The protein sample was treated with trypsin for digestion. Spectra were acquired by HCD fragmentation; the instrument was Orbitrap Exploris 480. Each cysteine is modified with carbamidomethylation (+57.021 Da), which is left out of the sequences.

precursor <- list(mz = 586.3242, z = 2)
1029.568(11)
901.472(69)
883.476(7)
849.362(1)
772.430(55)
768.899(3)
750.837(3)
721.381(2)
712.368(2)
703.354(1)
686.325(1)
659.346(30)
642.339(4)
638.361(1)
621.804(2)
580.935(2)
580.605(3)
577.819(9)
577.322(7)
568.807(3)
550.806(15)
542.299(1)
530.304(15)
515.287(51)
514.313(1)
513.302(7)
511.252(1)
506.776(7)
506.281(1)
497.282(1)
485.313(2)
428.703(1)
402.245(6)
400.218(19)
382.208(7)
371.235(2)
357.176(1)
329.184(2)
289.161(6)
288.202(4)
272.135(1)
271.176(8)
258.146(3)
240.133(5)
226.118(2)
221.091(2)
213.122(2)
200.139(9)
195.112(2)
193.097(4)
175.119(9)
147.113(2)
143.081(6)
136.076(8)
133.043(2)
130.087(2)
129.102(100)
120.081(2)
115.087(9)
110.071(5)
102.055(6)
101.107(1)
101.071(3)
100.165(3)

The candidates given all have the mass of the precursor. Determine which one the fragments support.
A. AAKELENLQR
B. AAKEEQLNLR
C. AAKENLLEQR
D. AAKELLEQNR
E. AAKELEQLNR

Best fit: E
b and y ions matched to peaks: 13 for A, 11 for B, 9 for C, 13 for D and 15 for E.

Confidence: near certain
Fragment ions:
y1: 175.119
y2: 289.161
y3: 402.245
y4: 530.304
y5: 659.346
y6: 772.430
y7: 901.472
y8: 1029.568
y8++: 515.287
y9++: 550.806
b2: 143.081
b3: 271.176
b4: 400.218
b5: 513.302
b6: 642.339
y2-NH3: 272.135
y8-H2O++: 506.281
y8-NH3++: 506.776
b4-H2O: 382.208
a2: 115.087
p-H2O++: 577.322
int AK: 200.139
int KE-H2O: 240.133
int KE: 258.146
int AKE: 329.184
immonium Q: 101.071
immonium K: 101.107
immonium E: 102.055
p-H2O++ iso1: 577.819